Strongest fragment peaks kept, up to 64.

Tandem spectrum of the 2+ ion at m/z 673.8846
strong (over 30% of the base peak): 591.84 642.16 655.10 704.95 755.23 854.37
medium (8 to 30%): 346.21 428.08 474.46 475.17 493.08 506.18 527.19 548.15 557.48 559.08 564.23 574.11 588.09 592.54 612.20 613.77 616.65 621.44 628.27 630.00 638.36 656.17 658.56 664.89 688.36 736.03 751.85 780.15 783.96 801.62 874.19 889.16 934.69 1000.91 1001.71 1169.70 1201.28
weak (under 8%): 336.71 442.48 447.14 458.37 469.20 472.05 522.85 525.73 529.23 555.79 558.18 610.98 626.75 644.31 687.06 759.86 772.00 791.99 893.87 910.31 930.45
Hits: {"TDEFVLPSVIVK": "90%"}
PTMs: none
Molecular formula: C63H103N13O19
Monoisotopic mass: 1345.7493 Da
Protein match: 2,3-bisphosphoglycerate-independent phosphoglycerate mutase (gpmI, A0A2T5IN72)
Protein's organism: Trichococcus patagoniensis
Measured neutral mass: 1345.755 Da
Matched peaks: 493.08 -> b(4), 527.19 -> y(5)-H2O, 574.11 -> b(5)-H2O, 591.84 -> b(5), 642.16 -> y(6), 664.89 -> precursor-H2O 2+, 687.06 -> b(6)-H2O, 704.95 -> b(6), 755.23 -> y(7), 854.37 -> y(8), 889.16 -> b(8)

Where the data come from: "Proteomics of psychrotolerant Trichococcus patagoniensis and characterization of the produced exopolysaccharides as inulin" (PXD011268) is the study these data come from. Taxonomy: Trichococcus patagoniensis. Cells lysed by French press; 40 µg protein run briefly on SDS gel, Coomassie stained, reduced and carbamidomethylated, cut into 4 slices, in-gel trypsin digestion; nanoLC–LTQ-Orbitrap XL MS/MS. Recorded for this sample: strain: DSM 18806T; material: cells; treatment: growth at 0 °C; extract: French press lysate, in-gel tryptic digest; fraction: gel slice c. For digestion, trypsin was used. Peptides were fragmented with CID. Fragment masses are of low resolution, good to about 0.5 m/z.